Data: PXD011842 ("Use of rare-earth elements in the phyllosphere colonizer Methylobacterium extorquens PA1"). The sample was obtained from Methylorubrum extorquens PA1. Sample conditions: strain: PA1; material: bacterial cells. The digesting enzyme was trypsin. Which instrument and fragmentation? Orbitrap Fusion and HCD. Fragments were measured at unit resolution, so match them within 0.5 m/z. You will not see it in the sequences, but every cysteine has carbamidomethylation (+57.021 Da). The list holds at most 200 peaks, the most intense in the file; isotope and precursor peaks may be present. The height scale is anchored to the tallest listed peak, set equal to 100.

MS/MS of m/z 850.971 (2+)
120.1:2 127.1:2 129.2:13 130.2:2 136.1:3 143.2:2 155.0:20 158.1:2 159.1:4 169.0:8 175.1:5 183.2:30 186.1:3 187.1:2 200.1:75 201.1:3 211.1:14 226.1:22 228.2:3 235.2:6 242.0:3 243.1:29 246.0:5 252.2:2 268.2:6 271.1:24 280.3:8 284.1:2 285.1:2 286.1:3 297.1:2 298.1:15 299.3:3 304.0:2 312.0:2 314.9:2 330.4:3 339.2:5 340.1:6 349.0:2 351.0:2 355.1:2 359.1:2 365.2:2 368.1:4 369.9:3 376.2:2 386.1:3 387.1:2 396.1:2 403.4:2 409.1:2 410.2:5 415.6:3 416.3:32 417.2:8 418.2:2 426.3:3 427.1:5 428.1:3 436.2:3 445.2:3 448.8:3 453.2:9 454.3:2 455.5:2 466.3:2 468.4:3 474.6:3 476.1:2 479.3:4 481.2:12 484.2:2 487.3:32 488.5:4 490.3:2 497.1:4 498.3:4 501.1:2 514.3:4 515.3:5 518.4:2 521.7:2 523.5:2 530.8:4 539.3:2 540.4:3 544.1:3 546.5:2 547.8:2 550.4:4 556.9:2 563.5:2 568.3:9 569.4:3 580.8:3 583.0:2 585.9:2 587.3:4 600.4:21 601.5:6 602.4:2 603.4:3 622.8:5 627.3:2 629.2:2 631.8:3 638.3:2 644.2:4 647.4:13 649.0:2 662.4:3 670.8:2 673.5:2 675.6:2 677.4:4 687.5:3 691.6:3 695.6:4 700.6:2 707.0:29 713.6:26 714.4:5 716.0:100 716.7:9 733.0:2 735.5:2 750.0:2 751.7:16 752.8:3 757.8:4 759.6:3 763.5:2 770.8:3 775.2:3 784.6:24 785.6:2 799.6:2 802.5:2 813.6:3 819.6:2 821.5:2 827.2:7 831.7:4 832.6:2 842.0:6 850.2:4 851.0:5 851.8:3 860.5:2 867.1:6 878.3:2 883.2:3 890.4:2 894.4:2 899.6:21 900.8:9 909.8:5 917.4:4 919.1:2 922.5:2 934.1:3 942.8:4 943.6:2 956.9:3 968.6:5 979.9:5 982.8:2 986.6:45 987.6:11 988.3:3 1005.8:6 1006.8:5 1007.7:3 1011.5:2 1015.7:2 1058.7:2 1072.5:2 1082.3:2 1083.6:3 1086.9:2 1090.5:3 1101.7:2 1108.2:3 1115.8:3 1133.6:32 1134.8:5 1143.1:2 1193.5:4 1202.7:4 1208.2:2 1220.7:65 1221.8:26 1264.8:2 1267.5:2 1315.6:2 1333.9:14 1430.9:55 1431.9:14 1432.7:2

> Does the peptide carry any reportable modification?
No, none.

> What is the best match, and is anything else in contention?
GAAAPLSFSDALLAGLAR
Confidence: almost certain

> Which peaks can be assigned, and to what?
129.2  b2
175.1  y1
183.2  b3-NH3
200.1  b3
228.2  y2-H2O
243.1  a4
271.1  b4
368.1  b5
416.3  y4
417.2  y4 13C
481.2  b6
487.3  y5
488.5  y5 13C
540.4  a7
550.4  b7-H2O
568.3  b7
569.4  b7 13C
600.4  y6
601.5  y6 13C
687.5  a8
707.0  y14-H2O++
713.6  y7
714.4  y7 13C
716.0  y14++
751.7  y15++
784.6  y8
785.6  y8 13C
899.6  y9
900.8  y9 13C
917.4  b10
968.6  y10-H2O
986.6  y10
987.6  y10 13C
1083.6  b12-H2O
1101.7  b12
1133.6  y11
1220.7  y12
1221.8  y12 13C
1333.9  y13
1430.9  y14
1431.9  y14 13C

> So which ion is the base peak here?
The signal at m/z 716.0 is annotated y14++: the last 14 residues (PLSFSDALLAGLAR), charge 2+.